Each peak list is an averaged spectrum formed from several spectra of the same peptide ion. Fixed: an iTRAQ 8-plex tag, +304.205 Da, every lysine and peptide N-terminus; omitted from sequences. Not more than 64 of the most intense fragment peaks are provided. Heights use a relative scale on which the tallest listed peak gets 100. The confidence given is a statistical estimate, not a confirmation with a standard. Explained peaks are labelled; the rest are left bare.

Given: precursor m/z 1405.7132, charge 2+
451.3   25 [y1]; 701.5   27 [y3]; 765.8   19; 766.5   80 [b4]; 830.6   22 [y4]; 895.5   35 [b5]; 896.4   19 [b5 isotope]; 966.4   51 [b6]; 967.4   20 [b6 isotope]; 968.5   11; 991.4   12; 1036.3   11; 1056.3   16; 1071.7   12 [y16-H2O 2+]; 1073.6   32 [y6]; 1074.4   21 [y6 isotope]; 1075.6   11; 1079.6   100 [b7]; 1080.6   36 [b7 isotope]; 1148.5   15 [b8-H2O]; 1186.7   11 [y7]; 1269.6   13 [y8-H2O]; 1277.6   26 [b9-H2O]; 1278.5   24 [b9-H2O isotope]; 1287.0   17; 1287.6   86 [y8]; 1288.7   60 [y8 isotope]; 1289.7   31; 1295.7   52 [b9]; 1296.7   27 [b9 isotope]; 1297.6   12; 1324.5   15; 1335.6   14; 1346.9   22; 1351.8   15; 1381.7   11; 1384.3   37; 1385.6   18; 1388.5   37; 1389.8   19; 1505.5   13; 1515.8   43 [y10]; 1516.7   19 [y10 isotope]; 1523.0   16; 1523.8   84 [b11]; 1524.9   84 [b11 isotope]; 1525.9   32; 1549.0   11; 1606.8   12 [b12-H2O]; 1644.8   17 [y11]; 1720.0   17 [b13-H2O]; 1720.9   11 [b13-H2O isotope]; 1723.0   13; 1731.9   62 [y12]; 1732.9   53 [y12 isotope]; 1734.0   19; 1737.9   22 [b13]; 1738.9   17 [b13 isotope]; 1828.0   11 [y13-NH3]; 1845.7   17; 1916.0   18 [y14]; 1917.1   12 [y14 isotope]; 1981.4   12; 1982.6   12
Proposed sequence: QAFDEAISELDTLNEESYK [near certain]
Modifications: only the fixed ones | Chemical formula: C109[13C]14H192N28[15N]2O44 | Monoisotopic mass: 2809.4119 Da | Share of listed intensity explained: 73% | From protein: 14-3-3-like protein GF14 mu (GRF9, Q96299) | Position in protein: 200-218 | Species: Arabidopsis thaliana

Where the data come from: The sample is from Arabidopsis thaliana. Fragmented using CID. Fragment m/z values are accurate only to about 0.5.